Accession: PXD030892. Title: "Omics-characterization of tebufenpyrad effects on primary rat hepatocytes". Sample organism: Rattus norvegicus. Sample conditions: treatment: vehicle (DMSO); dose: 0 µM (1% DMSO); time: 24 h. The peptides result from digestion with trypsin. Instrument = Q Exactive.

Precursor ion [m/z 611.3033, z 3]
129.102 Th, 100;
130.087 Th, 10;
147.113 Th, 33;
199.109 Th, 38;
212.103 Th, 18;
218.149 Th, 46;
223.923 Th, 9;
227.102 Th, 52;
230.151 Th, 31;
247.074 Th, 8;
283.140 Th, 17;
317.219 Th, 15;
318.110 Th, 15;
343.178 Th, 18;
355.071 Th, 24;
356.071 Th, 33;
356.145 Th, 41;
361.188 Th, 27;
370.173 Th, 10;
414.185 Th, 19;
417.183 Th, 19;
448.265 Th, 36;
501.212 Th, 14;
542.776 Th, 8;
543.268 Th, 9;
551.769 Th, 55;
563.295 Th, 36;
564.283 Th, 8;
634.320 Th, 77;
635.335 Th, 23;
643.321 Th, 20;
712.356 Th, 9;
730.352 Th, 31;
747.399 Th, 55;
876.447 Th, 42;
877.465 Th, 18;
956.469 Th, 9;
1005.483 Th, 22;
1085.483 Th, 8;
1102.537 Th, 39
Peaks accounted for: 129.10 y1-H2O, 130.09 y1-NH3, 147.11 y1, 199.11 PE-CO internal, 212.10 PN internal, 218.15 y2, 227.10 PE internal, 230.15 b2, 247.07 DM internal, 283.14 PNA internal, 317.22 y3, 318.11 ADM internal, 343.18 b3-H2O, 356.15 PEE internal, 361.19 b3, 370.17 PNAS internal, 448.27 y4, 542.78 y10-H2O++, 543.27 y10-NH3++, 551.77 y10++, 563.30 y5, 634.32 y6, 643.32 b6, 712.36 b7-H2O, 730.35 b7, 747.40 y7, 876.45 y8, 956.47 b9, 1005.48 y9, 1085.48 b10, 1102.54 y10
Proposed peptide: TKMPNASPEELADMVAK
ID confidence: almost certain
Mods: none
Elemental formula: C77H130N20O27S2
Monoisotopic mass: 1830.8856 Da
Precursor error: +1.4 ppm
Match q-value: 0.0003
Protein: Vitamin D-binding protein (Gc, P04276)
Position in protein: 428-444
Protein's organism: Rattus norvegicus
Measured neutral mass: 1830.888 Da
Stretches of unproven order: T1-K2, P4-A6